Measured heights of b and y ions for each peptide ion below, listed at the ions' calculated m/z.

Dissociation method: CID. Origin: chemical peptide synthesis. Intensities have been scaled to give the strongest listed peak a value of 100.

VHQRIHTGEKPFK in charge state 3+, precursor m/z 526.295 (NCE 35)
```text
[183.100, 1] b3++
[237.135, 36] b2
[260.168, 1] y4++
[294.181, 2] y2
[317.693, 4] b5++
[324.689, 1] y5++
[365.193, 5] b3
[386.222, 26] b6++
[391.234, 9] y3
[403.724, 8] y7++
[436.746, 8] b7++
[465.257, 6] b8++
[472.253, 9] y8++
[521.294, 11] b4
[529.778, 2] b9++
[593.826, 4] b10++
[606.846, 15] y10++
[634.378, 7] b5
[642.352, 2] b11++
[648.372, 4] y5
[670.875, 100] y11++
[705.393, 10] y6
[715.886, 47] b12++
[739.405, 6] y12++
[771.437, 6] b6
[806.441, 18] y7
[872.485, 1] b7
[943.500, 2] y8
[1056.584, 1] y9
[1058.549, 1] b9
[1186.644, 1] b10
```

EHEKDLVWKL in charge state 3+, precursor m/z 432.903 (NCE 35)
```text
[132.102, 8] y1
[134.058, 1] b2++
[223.642, 3] y3++
[260.197, 10] y2
[262.627, 1] b4++
[267.109, 4] b2
[273.176, 15] y4++
[320.140, 3] b5++
[329.718, 7] y5++
[376.682, 9] b6++
[387.231, 3] y6++
[396.151, 2] b3
[426.217, 2] b7++
[446.276, 98] y3
[451.279, 22] y7++
[515.800, 49] y8++
[519.256, 2] b8++
[524.246, 4] b4
[545.345, 71] y4
[583.304, 100] b9++
[639.273, 2] b5
[658.429, 11] y5
[752.357, 2] b6
[773.456, 3] y6
[851.426, 1] b7
[901.551, 1] y7
[1037.505, 1] b8
```

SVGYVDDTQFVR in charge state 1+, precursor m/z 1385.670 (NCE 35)
```text
[407.193, 1] b4
[421.256, 1] y3
[506.261, 1] b5
[549.314, 3] y4
[621.288, 1] b6
[650.362, 100] y5
[736.315, 1] b7
[765.389, 73] y6
[837.362, 1] b8
[880.416, 5] y7
[965.421, 1] b9
[979.484, 3] y8
[1112.490, 2] b10
[1142.548, 4] y9
[1199.569, 14] y10
[1211.558, 1] b11
[1298.638, 3] y11
```

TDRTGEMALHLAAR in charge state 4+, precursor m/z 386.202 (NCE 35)
```text
[159.100, 1] y3++
[175.119, 4] y1
[187.095, 1] b3++
[189.784, 1] y5+++
[215.642, 2] y4++
[217.082, 2] b2
[227.478, 1] y6+++
[237.619, 1] b4++
[246.156, 1] y2
[251.157, 2] y7+++
[266.130, 1] b5++
[284.172, 8] y5++
[294.837, 11] y8+++
[317.193, 8] y3
[330.651, 11] b6++
[337.852, 1] y9+++
[340.714, 12] y6++
[356.859, 2] y10+++
[371.510, 9] b10+++
[373.183, 4] b3
[376.232, 29] y7++
[396.171, 2] b7++
[409.205, 2] b11+++
[430.277, 10] y4
[431.690, 4] b8++
[432.884, 1] b12+++
[441.753, 42] y8++
[442.575, 63] y12+++
[456.563, 1] b13+++
[474.231, 1] b4
[480.917, 100] y13+++
[488.232, 1] b9++
[506.274, 10] y9++
[531.252, 2] b5
[534.785, 4] y10++
[556.761, 5] b10++
[567.336, 3] y5
[585.308, 1] y11++
[613.303, 1] b11++
[660.295, 5] b6
[663.359, 1] y12++
[680.420, 1] y6
[720.872, 1] y13++
[751.457, 1] y7
[791.335, 1] b7
[862.372, 1] b8
[975.456, 1] b9
```

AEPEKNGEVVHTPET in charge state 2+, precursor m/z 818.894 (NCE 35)
```text
[346.161, 13] y3
[427.182, 1] b4
[428.196, 1] b8++
[447.209, 6] y4
[456.227, 1] y8++
[527.264, 1] b10++
[555.277, 1] b5
[584.267, 8] y5
[605.807, 2] y11++
[646.318, 8] b12++
[669.320, 2] b6
[670.328, 2] y12++
[683.336, 5] y6
[694.844, 1] b13++
[718.854, 100] y13++
[726.342, 1] b7
[759.365, 12] b14++
[782.404, 5] y7
[783.376, 6] y14++
[855.384, 3] b8
[911.447, 1] y8
[954.453, 5] b9
[968.468, 3] y9
[1053.521, 8] b10
[1082.511, 7] y10
[1190.580, 10] b11
[1210.606, 2] y11
[1291.628, 25] b12
[1339.649, 1] y12
[1436.702, 2] y13
```

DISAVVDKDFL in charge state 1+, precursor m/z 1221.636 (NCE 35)
```text
[387.187, 4] b4
[394.197, 1] y3
[486.256, 18] b5
[522.292, 15] y4
[585.324, 13] b6
[637.319, 27] y5
[700.351, 7] b7
[736.388, 21] y6
[828.446, 9] b8
[835.456, 8] y7
[906.493, 7] y8
[943.473, 100] b9
[993.525, 15] y9
[1090.542, 86] b10
[1106.609, 19] y10
```

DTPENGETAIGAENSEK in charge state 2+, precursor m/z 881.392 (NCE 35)
```text
[276.155, 1] y2
[314.135, 1] b3
[363.187, 1] y3
[443.177, 1] b4
[477.230, 4] y4
[510.254, 1] y10++
[557.220, 1] b5
[603.286, 1] y12++
[606.273, 6] y5
[614.242, 1] b6
[660.307, 1] y13++
[677.310, 4] y6
[724.829, 1] y14++
[734.332, 37] y7
[743.284, 3] b7
[773.355, 100] y15++
[823.879, 3] y16++
[844.332, 3] b8
[847.416, 14] y8
[915.369, 5] b9
[918.453, 9] y9
[1019.500, 8] y10
[1028.453, 17] b10
[1085.475, 2] b11
[1148.543, 2] y11
[1156.512, 4] b12
[1205.564, 6] y12
[1285.554, 2] b13
[1319.607, 5] y13
[1399.597, 1] b14
[1448.650, 1] y14
[1486.629, 1] b15
[1545.703, 1] y15
```

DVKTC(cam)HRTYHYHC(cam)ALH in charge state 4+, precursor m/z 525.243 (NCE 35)
```text
[156.077, 11] y1
[172.102, 1] b3++
[213.101, 1] y5+++
[215.103, 3] b2
[247.783, 1] b6+++
[269.161, 2] y2
[299.817, 1] b7+++
[313.141, 1] y7+++
[319.147, 10] y5++
[340.198, 3] y3
[343.198, 1] b3
[367.496, 1] y8+++
[371.171, 1] b6++
[400.679, 16] y6++
[401.178, 3] y9+++
[433.540, 4] b10+++
[444.245, 2] b4
[449.222, 3] b7++
[453.212, 4] y10+++
[499.745, 17] b8++
[500.229, 19] y4
[533.581, 2] b12+++
[550.740, 2] y8++
[552.242, 9] y12+++
[581.277, 5] b9++
[585.925, 100] y13+++
[586.924, 22] b13+++
[601.264, 7] y9++
[610.603, 58] b14+++
[637.287, 14] y5
[648.298, 18] b15+++
[649.807, 20] b10++
[661.646, 6] y15+++
[679.315, 3] y10++
[731.338, 16] b11++
[747.844, 3] y11++
[799.868, 6] b12++
[800.351, 6] y6
[827.859, 1] y12++
[878.383, 4] y13++
[879.883, 1] b13++
[915.402, 7] b14++
[937.410, 1] y7
[942.431, 1] y14++
[1161.547, 1] b9
[1201.521, 1] y9
[1357.622, 1] y10
```

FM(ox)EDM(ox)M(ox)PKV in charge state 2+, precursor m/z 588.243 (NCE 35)
```text
[246.181, 2] y2
[295.111, 24] b2
[319.156, 1] y5++
[343.234, 17] y3
[424.154, 8] b3
[441.191, 1] y7++
[490.269, 7] y4
[514.708, 27] y8++
[529.703, 7] b8++
[539.181, 24] b4
[637.305, 19] y5
[686.216, 4] b5
[752.332, 21] y6
[833.251, 15] b6
[881.374, 100] y7
[930.304, 1] b7
[1028.410, 3] y8
[1058.399, 1] b8
```

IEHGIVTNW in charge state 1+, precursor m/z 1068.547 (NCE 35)
```text
[319.140, 1] y2
[380.193, 6] b3
[420.188, 4] y3
[437.214, 19] b4
[519.256, 3] y4
[550.298, 72] b5
[632.340, 2] y5
[649.367, 100] b6
[689.362, 5] y6
[750.414, 31] b7
[826.421, 86] y7
[864.457, 85] b8
[955.463, 3] y8
```

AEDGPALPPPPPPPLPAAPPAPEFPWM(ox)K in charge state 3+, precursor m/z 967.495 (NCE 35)
```text
[294.148, 1] y2
[316.114, 1] b3
[362.678, 1] y5++
[373.135, 1] b4
[427.199, 1] y6++
[470.188, 1] b5
[480.228, 1] y3
[511.244, 2] y8++
[541.225, 4] b6
[559.771, 1] y9++
[577.280, 6] y4
[608.297, 61] y10++
[643.816, 4] y11++
[654.309, 48] b7
[679.334, 1] y12++
[724.349, 6] y5
[727.860, 31] y13++
[751.362, 6] b8
[784.403, 1] y14++
[832.929, 6] y15++
[848.415, 4] b9
[853.391, 7] y6
[881.455, 6] y16++
[929.982, 5] y17++
[945.468, 14] b10
[950.444, 14] y7
[1021.481, 5] y8
[1027.034, 5] y19++
[1042.520, 4] b11
[1075.561, 6] y20++
[1118.534, 10] y9
[1124.087, 100] y21++
[1139.573, 5] b12
[1180.629, 6] y22++
[1215.587, 70] y10
[1236.626, 5] b13
[1264.674, 4] y24++
[1286.624, 6] y11
[1293.185, 1] y25++
[1333.679, 4] b14
[1350.698, 1] y26++
[1415.220, 1] y27++
[1446.763, 21] b15
[1454.714, 6] y13
[1543.816, 1] b16
[1567.798, 1] y14
[1614.853, 3] b17
[1664.850, 1] y15
[1685.890, 25] b18
[1761.903, 1] y16
[1951.032, 1] b21
```

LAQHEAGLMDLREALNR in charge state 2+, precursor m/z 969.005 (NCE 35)
```text
[289.162, 1] y2
[313.187, 1] b3
[402.246, 1] y3
[450.246, 4] b4
[473.283, 14] y4
[476.239, 1] b9++
[579.289, 20] b5
[590.295, 1] b11++
[602.326, 6] y5
[650.326, 12] b6
[668.346, 1] b12++
[679.864, 9] y12++
[707.347, 9] b7
[732.867, 1] b13++
[744.385, 5] y13++
[758.427, 2] y6
[768.385, 3] b14++
[812.915, 14] y14++
[820.431, 20] b8
[824.927, 3] b15++
[871.511, 100] y7
[876.944, 12] y15++
[881.949, 8] b16++
[912.463, 4] y16++
[951.472, 49] b9
[986.538, 3] y8
[1066.499, 92] b10
[1117.578, 3] y9
[1179.583, 2] b11
[1230.662, 2] y10
[1287.684, 5] y11
[1335.684, 5] b12
[1358.721, 11] y12
[1464.726, 13] b13
[1487.763, 1] y13
[1535.763, 2] b14
[1624.822, 1] y14
[1648.848, 2] b15
[1762.891, 11] b16
```